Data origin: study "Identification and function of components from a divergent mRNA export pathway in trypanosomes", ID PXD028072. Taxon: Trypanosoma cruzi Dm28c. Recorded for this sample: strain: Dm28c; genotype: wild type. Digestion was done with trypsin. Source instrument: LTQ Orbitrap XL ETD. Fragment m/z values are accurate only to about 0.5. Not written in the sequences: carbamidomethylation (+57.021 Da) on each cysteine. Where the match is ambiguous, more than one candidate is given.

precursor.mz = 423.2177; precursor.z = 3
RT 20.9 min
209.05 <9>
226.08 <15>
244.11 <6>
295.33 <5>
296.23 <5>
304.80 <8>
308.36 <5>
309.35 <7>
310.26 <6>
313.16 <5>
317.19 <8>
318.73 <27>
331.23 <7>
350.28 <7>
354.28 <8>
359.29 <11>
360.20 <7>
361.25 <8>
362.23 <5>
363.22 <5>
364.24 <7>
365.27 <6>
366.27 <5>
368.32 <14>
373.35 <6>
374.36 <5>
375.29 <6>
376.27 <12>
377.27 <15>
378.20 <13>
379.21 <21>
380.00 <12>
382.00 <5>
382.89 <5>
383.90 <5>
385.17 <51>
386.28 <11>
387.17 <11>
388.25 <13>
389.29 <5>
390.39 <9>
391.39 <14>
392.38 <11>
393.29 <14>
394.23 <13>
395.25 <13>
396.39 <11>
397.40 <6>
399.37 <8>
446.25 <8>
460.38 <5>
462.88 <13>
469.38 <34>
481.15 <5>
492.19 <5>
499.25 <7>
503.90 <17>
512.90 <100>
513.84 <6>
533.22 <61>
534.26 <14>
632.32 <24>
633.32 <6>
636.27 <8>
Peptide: DKSPAHVSEAAR
Certainty: 0.99
Formula: C52H86N18O19 | Calculated monoisotopic mass: 1266.6317 Da | Precursor mass error: -0.3 ppm | Bonds covered: 7 of 11 | From protein: Uncharacterized protein (TCDM_08956, V5BFM4) | Residues: 417-428
Matched peaks: 317.19 (y3); 446.25 (y4); 533.22 (y5); 632.32 (y6); 469.38 (y9 2+); 512.90 (y10 2+); 244.11 (b2); 331.23 (b3); 499.25 (b5); 636.27 (b6); 318.73 (b6 2+); 368.32 (b7 2+); 226.08 (b2-H2O); 385.17 (y7 2+ or y11 3+); 534.26 (y5 13C); 633.32 (y6 13C)